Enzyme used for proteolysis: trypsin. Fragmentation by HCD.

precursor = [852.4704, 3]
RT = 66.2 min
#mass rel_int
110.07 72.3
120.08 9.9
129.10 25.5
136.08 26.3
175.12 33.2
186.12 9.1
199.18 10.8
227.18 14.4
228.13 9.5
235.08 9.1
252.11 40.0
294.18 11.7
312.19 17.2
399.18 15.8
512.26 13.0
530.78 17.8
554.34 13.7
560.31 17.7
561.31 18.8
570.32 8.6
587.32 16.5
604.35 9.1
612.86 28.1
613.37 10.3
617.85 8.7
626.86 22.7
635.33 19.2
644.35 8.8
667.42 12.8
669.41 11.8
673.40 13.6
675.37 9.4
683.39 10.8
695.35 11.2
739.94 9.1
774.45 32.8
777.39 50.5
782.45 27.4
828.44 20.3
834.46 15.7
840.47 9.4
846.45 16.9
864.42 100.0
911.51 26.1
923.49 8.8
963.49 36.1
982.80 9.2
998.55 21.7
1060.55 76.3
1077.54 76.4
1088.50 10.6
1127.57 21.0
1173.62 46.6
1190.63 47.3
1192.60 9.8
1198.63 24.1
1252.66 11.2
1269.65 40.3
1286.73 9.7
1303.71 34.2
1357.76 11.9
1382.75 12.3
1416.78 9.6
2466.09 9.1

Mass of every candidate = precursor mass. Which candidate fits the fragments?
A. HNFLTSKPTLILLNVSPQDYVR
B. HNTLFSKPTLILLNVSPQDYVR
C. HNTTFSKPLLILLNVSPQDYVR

Answer A: HNFLTSKPTLILLNVSPQDYVR. Per candidate, the matched b and y ions number 16 for A, 14 for B and 13 for C.

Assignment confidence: fairly high, 90%
What each peak is:
110.07	H immonium
120.08	F immonium
136.08	Y immonium
175.12	y1
199.18	int(LI-CO)
227.18	int(LI)
228.13	int(LN)
235.08	b2-NH3
252.11	b2
294.18	int(PTL-H2O)
312.19	int(PTL)
399.18	b3
512.26	b4
561.31	b10-H2O++
570.32	b10++
617.85	b11-H2O++
626.86	b11++
683.39	b12++
739.94	b13++
777.39	y6
828.44	b7
846.45	prec-H2O+++
864.42	y7
963.49	y8
1077.54	y9
1190.63	y10
1303.71	y11
1416.78	y12